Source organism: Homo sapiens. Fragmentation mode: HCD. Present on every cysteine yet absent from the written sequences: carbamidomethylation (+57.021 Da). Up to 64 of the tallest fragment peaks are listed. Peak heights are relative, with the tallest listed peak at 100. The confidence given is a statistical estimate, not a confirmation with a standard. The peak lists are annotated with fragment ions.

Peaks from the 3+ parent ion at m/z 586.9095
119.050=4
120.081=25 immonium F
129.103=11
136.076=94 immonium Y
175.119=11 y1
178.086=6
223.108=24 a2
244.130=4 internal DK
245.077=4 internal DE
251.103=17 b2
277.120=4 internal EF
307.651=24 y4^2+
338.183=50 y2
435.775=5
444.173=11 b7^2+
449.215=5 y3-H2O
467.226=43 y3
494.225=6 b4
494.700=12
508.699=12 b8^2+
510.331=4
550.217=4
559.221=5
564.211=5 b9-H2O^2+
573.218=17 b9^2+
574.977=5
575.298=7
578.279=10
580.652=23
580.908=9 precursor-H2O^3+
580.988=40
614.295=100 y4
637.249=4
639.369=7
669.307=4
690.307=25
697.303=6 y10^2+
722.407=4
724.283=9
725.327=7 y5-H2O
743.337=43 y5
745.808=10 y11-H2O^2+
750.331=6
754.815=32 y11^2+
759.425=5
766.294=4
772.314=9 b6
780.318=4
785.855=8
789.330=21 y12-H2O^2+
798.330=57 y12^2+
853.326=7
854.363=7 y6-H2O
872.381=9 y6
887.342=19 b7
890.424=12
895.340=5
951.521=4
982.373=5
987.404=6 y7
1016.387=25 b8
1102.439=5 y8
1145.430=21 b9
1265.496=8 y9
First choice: YSDKYDDEEFEYR (confident, 99%)
PTMs: none | Chemical formula: C78H103N17O30 | Monoisotopic mass: 1757.7057 Da | Error: +0.6 ppm | Explained intensity: 75% | Bonds covered: 12 of 12 | Protein: Cyclin-dependent kinases regulatory subunit 1 (CKS1B, P61024) | Residues: 8-20 | Neutral mass: 1757.707 Da | Residues the ladder does not order: none
Probably co-isolated: TPVLVETQTVDNANEK (3+, m/z 586.64): b5 510.331, b6 639.369, y6 690.307, y8 890.424